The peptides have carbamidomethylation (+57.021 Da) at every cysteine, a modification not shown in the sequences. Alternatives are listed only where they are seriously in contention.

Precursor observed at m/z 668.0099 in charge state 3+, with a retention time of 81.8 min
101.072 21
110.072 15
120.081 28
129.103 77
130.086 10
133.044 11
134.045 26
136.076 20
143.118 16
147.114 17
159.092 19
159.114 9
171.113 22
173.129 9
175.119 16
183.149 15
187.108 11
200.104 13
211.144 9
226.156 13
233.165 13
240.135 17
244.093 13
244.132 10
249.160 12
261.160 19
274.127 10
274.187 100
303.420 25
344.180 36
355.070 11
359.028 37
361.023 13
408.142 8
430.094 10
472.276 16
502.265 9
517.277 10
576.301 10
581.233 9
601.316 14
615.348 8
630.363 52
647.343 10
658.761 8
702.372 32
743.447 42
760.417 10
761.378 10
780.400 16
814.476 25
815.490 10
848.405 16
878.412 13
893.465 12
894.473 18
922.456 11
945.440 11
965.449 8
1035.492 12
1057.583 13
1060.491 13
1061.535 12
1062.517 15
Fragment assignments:
134.05,y1+
344.18,y3+
472.28,y4+
601.32,y5+
702.37,y6+
945.44,y8+
1060.49,y9+
226.16,b2+
517.28,b4+
630.36,b5+
743.45,b6+
814.48,b7+
1057.58,b9+
502.27,internal-PYQL
615.35,internal-PYQLI
101.07,Q immonium
136.08,Y immonium
Possible sequences:
1. KPYQLIAQDNETEKPID (confidence 99%)
Mods: none; Formula: C88H140N22O31; Monoisotopic mass: 2001.0055 Da; Matched intensity: 31%; Backbone bonds with an ion: 12 of 16; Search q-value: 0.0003; Protein's organism: Homo sapiens; Termini: one end was not made by the enzyme

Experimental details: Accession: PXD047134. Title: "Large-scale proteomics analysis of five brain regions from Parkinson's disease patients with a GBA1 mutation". Source species: Homo sapiens. The sample: material: brain tissue; clinical group: idiopathic Parkinson's disease. Digestion protease: trypsin. Note that the data were acquired on Q Exactive HF with HCD fragmentation.